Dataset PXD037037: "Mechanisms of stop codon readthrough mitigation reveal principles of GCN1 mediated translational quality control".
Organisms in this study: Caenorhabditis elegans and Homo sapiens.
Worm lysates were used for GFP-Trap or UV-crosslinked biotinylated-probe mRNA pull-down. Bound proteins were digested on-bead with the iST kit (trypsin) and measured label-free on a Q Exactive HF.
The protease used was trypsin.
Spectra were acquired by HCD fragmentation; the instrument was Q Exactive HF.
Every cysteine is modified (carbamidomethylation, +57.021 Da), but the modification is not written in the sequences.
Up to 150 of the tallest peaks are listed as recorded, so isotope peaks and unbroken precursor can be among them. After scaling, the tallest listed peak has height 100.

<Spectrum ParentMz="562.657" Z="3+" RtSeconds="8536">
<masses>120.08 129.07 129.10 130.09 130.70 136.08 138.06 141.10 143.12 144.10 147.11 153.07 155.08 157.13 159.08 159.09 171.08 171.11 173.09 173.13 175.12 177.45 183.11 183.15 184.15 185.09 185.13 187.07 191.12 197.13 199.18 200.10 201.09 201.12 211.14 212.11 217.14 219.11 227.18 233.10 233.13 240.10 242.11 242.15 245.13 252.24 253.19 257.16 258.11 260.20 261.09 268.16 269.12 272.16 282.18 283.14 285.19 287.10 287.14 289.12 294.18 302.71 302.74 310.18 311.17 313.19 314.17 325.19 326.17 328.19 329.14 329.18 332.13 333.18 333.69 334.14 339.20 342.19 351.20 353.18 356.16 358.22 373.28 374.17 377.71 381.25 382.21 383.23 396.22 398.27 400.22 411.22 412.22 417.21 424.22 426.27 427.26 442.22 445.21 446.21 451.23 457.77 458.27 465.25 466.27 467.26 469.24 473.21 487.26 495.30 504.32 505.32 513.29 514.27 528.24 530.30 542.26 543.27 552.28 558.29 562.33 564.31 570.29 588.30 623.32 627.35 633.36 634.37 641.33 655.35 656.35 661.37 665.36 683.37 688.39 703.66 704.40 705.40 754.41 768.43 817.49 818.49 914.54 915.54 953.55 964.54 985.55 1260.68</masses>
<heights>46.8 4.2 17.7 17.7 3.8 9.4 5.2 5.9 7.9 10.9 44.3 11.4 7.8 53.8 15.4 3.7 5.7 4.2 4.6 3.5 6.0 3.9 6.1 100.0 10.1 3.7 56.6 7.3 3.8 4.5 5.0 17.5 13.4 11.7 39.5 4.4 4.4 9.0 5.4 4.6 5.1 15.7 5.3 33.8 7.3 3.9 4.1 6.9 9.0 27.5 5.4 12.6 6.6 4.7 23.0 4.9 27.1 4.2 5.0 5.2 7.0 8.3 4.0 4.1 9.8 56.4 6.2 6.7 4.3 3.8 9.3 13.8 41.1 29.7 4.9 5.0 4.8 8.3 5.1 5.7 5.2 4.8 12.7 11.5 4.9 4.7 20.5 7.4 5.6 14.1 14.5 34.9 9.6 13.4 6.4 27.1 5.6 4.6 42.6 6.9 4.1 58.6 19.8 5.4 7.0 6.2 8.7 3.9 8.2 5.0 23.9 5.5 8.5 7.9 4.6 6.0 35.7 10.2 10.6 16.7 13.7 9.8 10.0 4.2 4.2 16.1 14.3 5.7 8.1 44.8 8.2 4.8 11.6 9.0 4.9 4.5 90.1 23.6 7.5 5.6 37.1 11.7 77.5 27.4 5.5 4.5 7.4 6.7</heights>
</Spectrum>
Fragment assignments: 147.11 [y1 +K], 260.20 [y2 +I], 373.28 [y3 +L], 504.32 [y4 +M], 633.36 [y5 +E], 704.40 [y6 +A], 817.49 [y7 +I], 914.54 [y8 +P], 457.77 [y8 2+], 1260.68 [y12], 185.13 [b2 +LA], 242.15 [b3 +G], 313.19 [b4 +A], 426.27 [b5 +I], 129.10 [y1-H2O], 130.09 [y1-NH3], 495.30 [b6-H2O], 683.37 [b8-H2O], 754.41 [b9-H2O], 964.54 [b11-H2O], 157.13 [a2], 285.19 [a4], 398.27 [a5], 200.10 [internal AGA], 272.16 [internal AIS], 282.18 [internal API], 314.17 [internal IAE], 329.18 [internal GAIS], 332.13 [internal AEM], 356.16 [internal EML-H2O], 358.22 [internal MLI], 374.17 [internal EML], 383.23 [internal TAPI], 411.22 [internal PIAE], 445.21 [internal IAEM], 487.26 [internal EMLI], 542.26 [internal PIAEM], 655.35 [internal PIAEML], 412.22 [internal PIAE 13C], 446.21 [internal IAEM 13C], 458.27 [y8 2+ 13C], 505.32 [y4 13C], 543.27 [internal PIAEM 13C], 634.37 [y5 13C], 705.40 [y6 13C], 818.49 [y7 13C], 915.54 [y8 13C]
Candidate: LAGAISSTAPIAEMLIK
Estimated confidence: 99%
Next best: none close
Calculated mass: 1684.9433 Da | Backbone bonds with an ion: 12 of 16 | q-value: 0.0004 | Order not fixed by the main ion series: L1-A2, S6-A9